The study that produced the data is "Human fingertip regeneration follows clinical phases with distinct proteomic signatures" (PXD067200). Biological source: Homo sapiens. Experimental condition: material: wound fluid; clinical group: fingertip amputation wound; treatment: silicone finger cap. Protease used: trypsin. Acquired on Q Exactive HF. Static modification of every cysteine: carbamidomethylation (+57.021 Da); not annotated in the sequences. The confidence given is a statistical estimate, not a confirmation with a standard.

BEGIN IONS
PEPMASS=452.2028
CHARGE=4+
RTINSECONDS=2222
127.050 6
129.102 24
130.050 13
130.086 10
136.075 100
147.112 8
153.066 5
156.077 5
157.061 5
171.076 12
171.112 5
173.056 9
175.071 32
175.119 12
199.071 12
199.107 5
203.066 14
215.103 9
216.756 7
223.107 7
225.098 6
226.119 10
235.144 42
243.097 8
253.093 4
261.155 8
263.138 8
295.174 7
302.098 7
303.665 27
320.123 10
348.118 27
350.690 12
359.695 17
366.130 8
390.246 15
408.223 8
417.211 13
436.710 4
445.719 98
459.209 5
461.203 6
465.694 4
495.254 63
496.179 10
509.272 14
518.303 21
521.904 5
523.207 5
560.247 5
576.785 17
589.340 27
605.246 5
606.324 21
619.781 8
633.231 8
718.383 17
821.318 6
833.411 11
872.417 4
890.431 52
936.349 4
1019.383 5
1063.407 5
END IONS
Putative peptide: (+26.02)-TDTSHHDQDHPTFNK (prob. 80%); alternatively something unlisted (prob. 20%)
Precursor neutral mass: 1804.782 Da
Ion assignments: 147.11 -> y1, 261.16 -> y2, 408.22 -> y3, 509.27 -> y4, 606.32 -> y5, 303.67 -> y5^2+, 619.78 -> y10^2+, 459.21 -> y11^3+, 521.90 -> y13^3+, 560.25 -> y14^3+, 243.10 -> b2, 1063.41 -> b9, 129.10 -> y1-18, 130.09 -> y1-17, 523.21 -> b9-18^2+, 215.10 -> a2